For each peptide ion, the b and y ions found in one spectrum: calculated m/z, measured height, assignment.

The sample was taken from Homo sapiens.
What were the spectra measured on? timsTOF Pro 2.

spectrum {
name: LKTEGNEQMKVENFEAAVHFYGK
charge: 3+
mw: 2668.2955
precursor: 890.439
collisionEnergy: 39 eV
# m/z|intensità|assegnazione
343.234|18|b3
367.198|11|y3
472.277|28|b4
514.266|27|y4
529.298|27|b5
580.292|26|b10^2
629.827|18|b11^2
643.341|28|b6
651.325|29|y5
694.348|19|b12^2
750.393|34|y6
751.369|12|b13^2
772.384|12|b7
819.917|23|y14^2
821.430|25|y7
885.438|33|y15^2
889.425|34|b15^2
892.468|100|y8
900.442|15|b8
1009.996|26|b18^2
1021.510|25|y9
1031.483|11|b9
1078.526|31|b19^2
1099.520|37|y19^2
1152.060|25|b20^2
1164.042|6|y20^2
1168.579|5|y10
1214.566|30|y21^2
1233.592|13|b21^2
1278.613|20|y22^2
1282.621|37|y11
1510.733|12|y13
}

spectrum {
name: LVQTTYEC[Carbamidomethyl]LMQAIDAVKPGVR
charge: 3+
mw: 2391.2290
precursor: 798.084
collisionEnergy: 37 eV
# m/z|intensità|assegnazione
341.218|48|b3
428.262|12|y4
442.266|41|b4
477.790|39|y9^2
513.309|62|y10^2
543.314|42|b5
556.357|62|y5
655.425|27|y6
699.400|68|y13^2
706.377|11|b6
726.462|100|y7
779.416|12|y14^2
841.489|83|y8
843.937|42|y15^2
925.469|70|y16^2
954.573|31|y9
975.992|47|y17^2
1025.610|11|y10
1026.516|48|y18^2
1090.546|74|y19^2
}

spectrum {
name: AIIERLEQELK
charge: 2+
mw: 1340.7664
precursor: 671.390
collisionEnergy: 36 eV
# m/z|intensità|assegnazione
260.197|67|y2
389.239|100|y3
517.298|30|y4
583.356|68|b5
646.341|14|y5
696.440|41|b6
759.425|38|y6
825.483|35|b7
915.526|29|y7
953.541|99|b8
1044.568|43|y8
1082.584|16|b9
1157.652|14|y9
1195.668|93|b10
}

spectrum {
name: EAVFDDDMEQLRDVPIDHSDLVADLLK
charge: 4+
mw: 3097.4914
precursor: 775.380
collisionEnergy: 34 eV
# m/z|intensità|assegnazione
201.087|96|b2
447.224|93|b4
488.308|90|y4
555.811|78|y10^2
613.325|100|y11^2
658.413|34|y6
718.393|39|y13^2
767.927|16|y14^2
973.556|16|y9
}

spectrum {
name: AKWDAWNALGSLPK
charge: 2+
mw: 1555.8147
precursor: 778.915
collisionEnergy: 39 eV
# m/z|intensità|assegnazione
244.166|82|y2
357.250|61|y3
386.219|61|b3
444.282|63|y4
501.246|60|b4
501.303|61|y5
572.283|60|b5
614.387|46|y6
685.424|62|y7
758.362|87|b6
799.467|62|y8
985.547|63|y9
1056.526|41|b9
1056.584|97|y10
1171.611|51|y11
1200.580|13|b11
1313.664|100|b12
1357.690|29|y12
}

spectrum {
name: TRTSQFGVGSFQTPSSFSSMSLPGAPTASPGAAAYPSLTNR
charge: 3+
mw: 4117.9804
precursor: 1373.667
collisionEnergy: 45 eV
# m/z|intensità|assegnazione
590.326|18|y5
850.442|37|y7
992.516|71|y9
1375.696|69|y14
1564.243|18|b32^2
1671.309|100|y34^2
1699.820|17|y35^2
}

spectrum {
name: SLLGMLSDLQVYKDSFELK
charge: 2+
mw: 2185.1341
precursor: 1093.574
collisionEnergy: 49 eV
# m/z|intensità|assegnazione
260.197|100|y2
502.269|20|b5
623.340|58|y5
817.412|28|b8
866.462|56|y7
1029.525|100|y8
1128.594|20|y9
1256.652|20|y10
1684.879|30|y14
}

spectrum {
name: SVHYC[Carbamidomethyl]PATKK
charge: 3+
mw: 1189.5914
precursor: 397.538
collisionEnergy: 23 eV
# m/z|intensità|assegnazione
324.167|40|b3
376.255|63|y3
447.293|14|y4
487.230|100|b4
544.345|59|y5
647.261|41|b5
867.439|29|y7
}